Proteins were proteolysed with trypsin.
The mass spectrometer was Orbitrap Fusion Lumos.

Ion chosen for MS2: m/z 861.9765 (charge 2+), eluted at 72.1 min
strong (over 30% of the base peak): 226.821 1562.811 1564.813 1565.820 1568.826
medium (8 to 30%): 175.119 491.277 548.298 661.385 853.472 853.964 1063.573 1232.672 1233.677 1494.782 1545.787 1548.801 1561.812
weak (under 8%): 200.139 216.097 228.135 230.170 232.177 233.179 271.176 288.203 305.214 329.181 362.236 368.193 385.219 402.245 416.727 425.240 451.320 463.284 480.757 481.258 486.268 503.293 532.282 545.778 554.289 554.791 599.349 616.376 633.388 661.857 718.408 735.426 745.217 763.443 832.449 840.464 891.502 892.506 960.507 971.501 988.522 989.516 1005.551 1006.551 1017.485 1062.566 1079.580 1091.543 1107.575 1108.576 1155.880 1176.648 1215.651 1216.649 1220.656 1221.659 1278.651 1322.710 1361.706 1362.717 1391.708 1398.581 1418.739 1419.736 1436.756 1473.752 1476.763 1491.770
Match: (tmtpro)-GEGLGNQFLTNIR
Match confidence: secure
Other possibilities: none found
Elemental formula: C69[13C]7H124N20[15N]2O23 | Mass error: -0.0 ppm | Bond coverage: 12 of 12
Ion assignments:
| m/z | ion |
|---|---|
| 175.119 | y1 |
| 228.135 | int. GLG |
| 271.176 | y2-17 |
| 288.203 | y2 |
| 305.214 | cleaved tag |
| 329.181 | int. LTN |
| 362.236 | b1 |
| 385.219 | y3-17 |
| 402.245 | y3 |
| 463.284 | a2 |
| 486.268 | y4-17 |
| 491.277 | b2 |
| 503.293 | y4 |
| 548.298 | b3 |
| 599.349 | y5-17 |
| 616.376 | y5 |
| 633.388 | a4 |
| 661.385 | b4 |
| 718.408 | b5 |
| 763.443 | y6 |
| 832.449 | b6 |
| 891.502 | y7 |
| 960.507 | b7 |
| 988.522 | y8-17 |
| 1005.551 | y8 |
| 1062.566 | y9 |
| 1079.580 | a8 |
| 1107.575 | b8 |
| 1215.651 | y11-17 |
| 1216.649 | y11-17 isotope |
| 1220.656 | b9 |
| 1232.672 | y11 |
| 1361.706 | y12 |